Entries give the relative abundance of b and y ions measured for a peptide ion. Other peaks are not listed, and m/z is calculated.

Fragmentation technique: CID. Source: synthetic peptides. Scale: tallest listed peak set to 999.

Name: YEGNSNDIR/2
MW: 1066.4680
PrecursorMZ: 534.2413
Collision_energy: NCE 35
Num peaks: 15
175.12 40 y1
288.20 460 y2
293.11 420 b2
350.13 50 b3
403.23 30 y3
452.71 20 y8^2
464.18 70 b4
517.27 160 y4
551.21 20 b5
604.30 120 y5
718.35 70 y6
775.37 999 y7
780.28 320 b7
893.36 20 b8
904.41 40 y8

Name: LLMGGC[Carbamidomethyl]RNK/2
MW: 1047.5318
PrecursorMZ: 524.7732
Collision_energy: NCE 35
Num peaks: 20
227.18 281 b2
261.16 56 y2
289.15 56 y4^2
346.17 70 y6^2
358.22 42 b3
394.70 113 b7^2
411.69 999 y7^2
415.24 28 b4
417.26 56 y3
451.72 28 b8^2
468.23 408 y8^2
472.26 42 b5
577.29 42 y4
632.29 70 b6
634.31 98 y5
691.33 436 y6
788.39 155 b7
822.37 774 y7
902.43 113 b8
935.45 28 y8

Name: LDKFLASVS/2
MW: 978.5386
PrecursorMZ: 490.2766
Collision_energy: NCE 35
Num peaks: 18
205.12 158 y2
229.12 122 b2
292.15 122 y3
344.71 61 b6^2
357.21 122 b3
363.19 378 y4
388.22 49 b7^2
433.73 73 y8^2
437.76 999 b8^2
476.27 110 y5
504.28 61 b4
617.37 621 b5
623.34 85 y6
688.40 524 b6
751.43 244 y7
775.43 366 b7
866.46 61 y8
874.50 329 b8

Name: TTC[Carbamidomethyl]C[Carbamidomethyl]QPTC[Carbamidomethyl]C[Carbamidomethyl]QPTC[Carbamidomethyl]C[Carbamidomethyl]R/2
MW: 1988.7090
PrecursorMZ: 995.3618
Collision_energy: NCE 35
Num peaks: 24
335.15 30 y2
495.18 70 y3
523.16 20 b4
596.23 30 y4
651.22 100 b5
670.25 10 y10^2
693.28 749 y5
814.30 70 y12^2
821.34 110 y6
849.32 50 b7
894.31 220 y13^2
944.84 10 y14^2
981.37 130 y7
1009.35 30 b8
1141.40 180 y8
1169.38 40 b9
1242.45 50 y9
1297.44 330 b10
1339.50 999 y10
1467.56 80 y11
1495.54 50 b12
1627.59 20 y12
1655.57 40 b13
1815.60 30 b14

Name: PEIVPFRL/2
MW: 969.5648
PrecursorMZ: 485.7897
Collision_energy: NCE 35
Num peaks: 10
227.10 509 b2
266.67 10 y4^2
340.19 450 b3
420.24 80 b7^2
435.27 20 y3
439.26 380 b4
532.32 999 y4
631.39 490 y5
744.48 709 y6
873.52 90 y7

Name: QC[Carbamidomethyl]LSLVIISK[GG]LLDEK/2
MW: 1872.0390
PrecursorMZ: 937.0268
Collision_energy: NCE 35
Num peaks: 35
276.16 100 y2
289.10 20 b2
391.18 310 y3
402.18 50 b3
489.21 10 b4
504.27 220 y4
586.85 30 y9^2
602.30 50 b5
617.35 260 y5
628.86 20 b10^2
636.38 20 y10^2
685.40 130 b11^2
692.92 70 y11^2
701.37 100 b6
736.44 80 y12^2
741.94 30 b12^2
792.98 130 y13^2
799.45 40 b13^2
814.45 70 b7
859.49 440 y6
863.97 160 b14^2
873.00 160 y14^2
927.53 589 b8
946.52 579 y7
1014.57 40 b9
1059.60 739 y8
1172.69 999 y9
1256.70 50 b10
1271.76 410 y10
1369.79 90 b11
1384.84 110 y11
1471.87 100 y12
1482.87 210 b12
1584.96 60 y13
1597.90 160 b13

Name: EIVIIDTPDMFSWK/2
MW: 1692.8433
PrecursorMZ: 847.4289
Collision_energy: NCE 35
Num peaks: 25
243.13 20 b2
333.19 20 y2
342.20 200 b3
420.22 80 y3
455.29 280 b4
567.29 70 y4
568.37 220 b5
620.29 10 y10^2
676.83 30 y11^2
683.40 90 b6
698.33 30 y5
726.37 140 y12^2
784.45 270 b7
813.36 10 y6
910.41 579 y7
996.52 10 b9
1011.46 330 y8
1126.49 999 y9
1127.57 450 b10
1239.57 739 y10
1274.63 90 b11
1352.66 250 y11
1361.67 30 b12
1451.72 60 y12
1547.74 30 b13

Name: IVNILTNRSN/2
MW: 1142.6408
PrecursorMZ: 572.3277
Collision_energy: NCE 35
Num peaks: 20
213.16 190 b2
220.09 50 y2
327.20 380 b3
376.19 60 y3
440.29 549 b4
462.78 110 b8^2
466.25 150 y8^2
490.24 330 y4
506.30 450 b9^2
515.79 80 y9^2
553.37 579 b5
591.28 999 y5
654.42 130 b6
704.37 989 y6
768.46 20 b7
817.45 170 y7
924.56 170 b8
931.50 599 y8
1011.59 70 b9
1030.56 20 y9

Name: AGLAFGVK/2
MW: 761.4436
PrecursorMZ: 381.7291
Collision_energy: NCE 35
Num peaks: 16
129.07 150 b2
147.11 110 y1
242.15 320 b3
246.18 30 y2
261.16 140 y5^2
303.20 190 y3
313.19 210 b4
317.70 709 y6^2
346.21 70 y7^2
450.27 549 y4
460.26 100 b5
517.28 30 b6
521.31 999 y5
616.35 150 b7
634.39 529 y6
691.41 260 y7

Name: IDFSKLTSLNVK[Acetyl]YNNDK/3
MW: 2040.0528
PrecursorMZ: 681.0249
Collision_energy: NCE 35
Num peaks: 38
229.12 70 b2
262.14 30 y2
327.15 10 y5^2
376.19 80 b3
403.23 20 b7^2
412.20 170 y6^2
446.74 10 b8^2
461.74 250 y7^2
463.22 30 b4
490.23 230 y4
503.28 40 b9^2
518.76 290 y8^2
560.31 230 b10^2
575.30 60 y9^2
591.31 90 b5
609.84 420 b11^2
618.81 170 y10^2
653.29 999 y5
669.34 310 y11^2
694.89 260 b12^2
704.40 70 b6
725.88 50 y12^2
776.42 120 b13^2
789.93 60 y13^2
805.45 210 b7
823.39 739 y6
833.45 200 y14^2
890.47 120 b15^2
892.48 100 b8
906.98 859 y15^2
922.46 210 y7
947.98 90 b16^2
964.49 190 y16^2
1005.56 210 b9
1036.51 170 y8
1119.60 160 b10
1218.67 100 b11
1236.62 50 y10